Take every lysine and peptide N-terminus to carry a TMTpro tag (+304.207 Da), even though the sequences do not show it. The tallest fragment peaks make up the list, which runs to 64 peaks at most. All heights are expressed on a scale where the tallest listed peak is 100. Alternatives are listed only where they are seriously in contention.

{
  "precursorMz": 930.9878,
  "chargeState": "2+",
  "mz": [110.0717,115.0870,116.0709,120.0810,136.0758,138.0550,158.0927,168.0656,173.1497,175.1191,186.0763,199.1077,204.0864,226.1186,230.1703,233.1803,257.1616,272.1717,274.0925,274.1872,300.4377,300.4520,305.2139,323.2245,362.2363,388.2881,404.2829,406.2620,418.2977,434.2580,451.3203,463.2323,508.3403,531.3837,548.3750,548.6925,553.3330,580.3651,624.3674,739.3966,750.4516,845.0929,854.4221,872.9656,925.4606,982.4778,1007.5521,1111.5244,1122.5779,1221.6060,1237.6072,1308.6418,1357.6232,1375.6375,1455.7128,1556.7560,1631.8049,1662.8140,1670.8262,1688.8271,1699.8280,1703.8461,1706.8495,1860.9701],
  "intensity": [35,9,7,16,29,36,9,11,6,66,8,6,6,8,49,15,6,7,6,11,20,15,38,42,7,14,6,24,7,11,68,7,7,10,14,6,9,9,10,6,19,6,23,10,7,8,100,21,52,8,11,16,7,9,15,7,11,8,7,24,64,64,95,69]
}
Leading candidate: TFADDAGEYTIVVR
Certainty: almost certain, 99%
Lower-ranked matches: none in contention
PTMs: only the fixed ones
Theoretical neutral mass: 1859.9590 Da
Error: +1.1 ppm
Intensity explained: 43%
Backbone bonds with an ion: 11 of 13
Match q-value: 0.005
Protein: Titin (TTN, Q8WZ42)
Residues: 1146-1159
Species: Homo sapiens
Residues whose order the peaks leave open: Y9-T10, I11-V12
Identified fragments: imm F (120.0810) | imm Y (136.0758) | y1-NH3 (158.0927) | y1 (175.1191) | y2-NH3 (257.1616) | y2 (274.1872) | whole tag (305.2139) | b1 (406.2620) | b2 (553.3330) | b3 (624.3674) | b4 (739.3966) | y6 (750.4516) | b5 (854.4221) | b6 (925.4606) | b7 (982.4778) | y9 (1007.5521) | b8 (1111.5244) | y10 (1122.5779) | y11 (1237.6072) | y12 (1308.6418) | b10-H2O (1357.6232) | b10 (1375.6375) | y13 (1455.7128) | prec (1860.9701)

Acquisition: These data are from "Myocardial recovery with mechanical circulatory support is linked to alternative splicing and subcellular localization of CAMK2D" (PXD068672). Sample from Homo sapiens. The study looks for molecular signatures of myocardial recovery after left ventricular assist device (LVAD) support in heart failure. Paired pre- and post-LVAD left ventricular samples from responders and non-responders, plus non-failing control hearts, were profiled by TMTpro quantitative proteomics and phosphoproteomics. SP3 digestion with Lys-C/trypsin, serial TiO2 then Fe-NTA phosphopeptide enrichment, TMTpro labelling, high-pH reversed-phase fractionation into 12 fractions, nanoLC C18 on Q Exactive HF-X, MS2 by HCD. Conditions of this sample: material: left ventricular myocardium. Protease for the digest: trypsin. The data come from Q Exactive HF-X. The software merged each recognised isotope cluster into one peak at charge 1.